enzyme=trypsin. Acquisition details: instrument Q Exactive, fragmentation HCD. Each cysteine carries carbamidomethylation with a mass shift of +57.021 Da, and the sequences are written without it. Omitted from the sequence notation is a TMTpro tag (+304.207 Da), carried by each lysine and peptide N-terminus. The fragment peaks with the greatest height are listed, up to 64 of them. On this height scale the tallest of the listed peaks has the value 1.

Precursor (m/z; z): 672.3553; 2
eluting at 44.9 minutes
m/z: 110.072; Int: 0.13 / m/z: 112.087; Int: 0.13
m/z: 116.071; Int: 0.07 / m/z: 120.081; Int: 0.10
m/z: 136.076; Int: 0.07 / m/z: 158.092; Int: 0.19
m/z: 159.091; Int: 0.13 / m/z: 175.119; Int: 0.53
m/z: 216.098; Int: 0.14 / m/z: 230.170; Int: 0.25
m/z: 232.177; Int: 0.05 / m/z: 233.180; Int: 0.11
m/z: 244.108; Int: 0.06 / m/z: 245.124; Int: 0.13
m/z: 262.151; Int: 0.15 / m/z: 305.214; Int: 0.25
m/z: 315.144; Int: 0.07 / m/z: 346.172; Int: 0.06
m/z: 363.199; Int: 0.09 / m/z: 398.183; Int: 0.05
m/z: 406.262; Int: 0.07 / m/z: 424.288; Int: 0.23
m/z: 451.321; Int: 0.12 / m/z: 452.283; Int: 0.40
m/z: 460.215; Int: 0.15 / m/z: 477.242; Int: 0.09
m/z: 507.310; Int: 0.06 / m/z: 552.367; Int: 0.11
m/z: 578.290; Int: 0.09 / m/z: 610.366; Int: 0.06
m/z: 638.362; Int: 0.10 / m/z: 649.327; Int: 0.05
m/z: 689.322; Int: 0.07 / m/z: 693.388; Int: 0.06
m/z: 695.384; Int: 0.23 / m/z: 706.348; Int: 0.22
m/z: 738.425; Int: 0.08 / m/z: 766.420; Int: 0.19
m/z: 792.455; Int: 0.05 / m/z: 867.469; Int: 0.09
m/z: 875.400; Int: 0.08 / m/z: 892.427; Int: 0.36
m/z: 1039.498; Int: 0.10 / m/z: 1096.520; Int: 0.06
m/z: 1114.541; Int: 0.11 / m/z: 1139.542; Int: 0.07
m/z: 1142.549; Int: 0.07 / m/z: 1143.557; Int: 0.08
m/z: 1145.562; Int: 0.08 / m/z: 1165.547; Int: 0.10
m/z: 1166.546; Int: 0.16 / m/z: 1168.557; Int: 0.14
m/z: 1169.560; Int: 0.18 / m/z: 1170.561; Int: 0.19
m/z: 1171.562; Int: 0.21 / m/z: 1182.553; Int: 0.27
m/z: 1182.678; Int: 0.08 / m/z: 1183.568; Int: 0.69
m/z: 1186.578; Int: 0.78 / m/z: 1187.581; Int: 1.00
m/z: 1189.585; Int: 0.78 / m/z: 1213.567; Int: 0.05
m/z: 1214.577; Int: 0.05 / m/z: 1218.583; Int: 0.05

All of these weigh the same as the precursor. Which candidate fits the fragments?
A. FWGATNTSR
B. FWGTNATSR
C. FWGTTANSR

Option A, FWGATNTSR. The number of matched b and y ions is 13 for A, 9 for B and 8 for C.

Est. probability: 99%
Ion assignments: 175.119 -> y1, 262.151 -> y2, 363.199 -> y3, 477.242 -> y4, 578.290 -> y5, 649.327 -> y6, 706.348 -> y7, 892.427 -> y8, 452.283 -> b1, 638.362 -> b2, 695.384 -> b3, 766.420 -> b4, 867.469 -> b5, 158.092 -> y1-NH3, 245.124 -> y2-NH3, 346.172 -> y3-NH3, 460.215 -> y4-NH3, 689.322 -> y7-NH3, 875.400 -> y8-NH3, 424.288 -> a1, 610.366 -> a2, 738.425 -> a4, 315.144 -> internal WGA, 112.087 -> Imm-R-NH3, 120.081 -> Imm-F, 159.091 -> Imm-W, 305.214 -> tag ion